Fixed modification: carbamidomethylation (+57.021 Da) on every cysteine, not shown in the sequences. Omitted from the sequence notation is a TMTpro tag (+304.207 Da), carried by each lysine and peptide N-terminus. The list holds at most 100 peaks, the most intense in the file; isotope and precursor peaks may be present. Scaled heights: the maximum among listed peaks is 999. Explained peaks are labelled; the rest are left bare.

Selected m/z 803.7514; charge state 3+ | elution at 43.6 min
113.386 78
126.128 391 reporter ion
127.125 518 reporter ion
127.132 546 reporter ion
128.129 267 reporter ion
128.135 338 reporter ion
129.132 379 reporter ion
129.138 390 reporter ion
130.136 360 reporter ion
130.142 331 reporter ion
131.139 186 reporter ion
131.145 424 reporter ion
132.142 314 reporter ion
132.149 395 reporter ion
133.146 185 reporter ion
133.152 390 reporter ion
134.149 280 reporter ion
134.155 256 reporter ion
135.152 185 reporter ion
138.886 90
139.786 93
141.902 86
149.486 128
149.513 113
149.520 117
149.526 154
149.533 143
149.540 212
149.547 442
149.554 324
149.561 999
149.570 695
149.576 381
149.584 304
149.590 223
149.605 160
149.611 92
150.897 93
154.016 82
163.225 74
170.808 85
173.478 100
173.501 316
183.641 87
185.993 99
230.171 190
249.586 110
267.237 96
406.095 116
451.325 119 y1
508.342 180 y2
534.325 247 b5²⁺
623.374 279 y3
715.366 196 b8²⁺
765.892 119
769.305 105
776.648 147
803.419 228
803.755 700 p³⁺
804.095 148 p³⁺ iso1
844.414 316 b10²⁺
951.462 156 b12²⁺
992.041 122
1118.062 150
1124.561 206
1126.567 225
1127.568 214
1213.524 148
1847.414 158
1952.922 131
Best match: KGTGDCSDEEVDGK (probable)
PTMs: only the fixed ones | Calculated mass: 2408.2311 Da | Mass error: +0.5 ppm | Matched intensity: 51% | Bond coverage: 6 of 13 | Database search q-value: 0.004 | Residues the ladder does not order: K1-D5, C6-D8

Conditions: The biological material was derived from Mus musculus. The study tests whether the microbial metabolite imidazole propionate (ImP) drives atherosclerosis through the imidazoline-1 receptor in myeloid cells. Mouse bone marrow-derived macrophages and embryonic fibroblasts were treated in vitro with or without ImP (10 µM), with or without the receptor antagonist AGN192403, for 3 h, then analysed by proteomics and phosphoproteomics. Enzymatic digestion was performed using trypsin. Acquisition: HCD on Orbitrap Fusion.